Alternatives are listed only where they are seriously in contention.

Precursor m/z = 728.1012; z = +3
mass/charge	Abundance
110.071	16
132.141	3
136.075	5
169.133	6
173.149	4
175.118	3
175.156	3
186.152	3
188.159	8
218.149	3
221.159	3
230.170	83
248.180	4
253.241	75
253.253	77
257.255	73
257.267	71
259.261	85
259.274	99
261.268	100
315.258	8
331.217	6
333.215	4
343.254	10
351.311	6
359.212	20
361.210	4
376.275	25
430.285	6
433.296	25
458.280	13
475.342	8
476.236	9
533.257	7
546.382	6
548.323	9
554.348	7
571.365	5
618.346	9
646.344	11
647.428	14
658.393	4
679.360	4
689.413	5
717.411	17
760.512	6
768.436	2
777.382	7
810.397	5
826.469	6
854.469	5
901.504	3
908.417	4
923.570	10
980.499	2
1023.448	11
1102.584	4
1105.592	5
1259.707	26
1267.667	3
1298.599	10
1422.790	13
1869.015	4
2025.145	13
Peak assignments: 136.075 imm(Y), 230.170 tag ion, 331.217 a1, 359.212 b1, 376.275 y1, 430.285 a2, 458.280 b2, 475.342 y2, 546.382 y3, 571.365 b3, 647.428 y4, 658.393 b4, 760.512 y5, 768.436 b9²⁺, 923.570 y6, 1259.707 b7, 1422.790 b8
Peptide: (tmt)-EVLSK(tmt)EDYITAVK(tmt)
Match confidence: 99%
Next best: none
PTMs: a TMT 6/10/11-plex tag on the N-terminus, a TMT 6/10/11-plex tag on K5 and a TMT 6/10/11-plex tag on K13
Chemical formula: C91[13C]12H171N18[15N]3O29
Calculated monoisotopic mass: 2181.2865 Da
Error: -2.2 ppm
Backbone bonds with an ion: 10 of 12
From protein: Wolfamin (MGAL_10B060138, A0A8B6EXV9)
Location: 119-131
Stretches of unproven order: K5-D7

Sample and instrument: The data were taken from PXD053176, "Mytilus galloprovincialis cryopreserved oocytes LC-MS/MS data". The sample was obtained from Mytilus galloprovincialis. Experimental condition: material: oocytes; multiplexed conditions: seawater control, DMSO 1.5 M, ethylene glycol 1.5 M, each cryoprotectant with flash freezing or monitored slow freezing; fraction: 5. The digest was prepared with trypsin. Instrument for these spectra: LTQ Orbitrap Elite.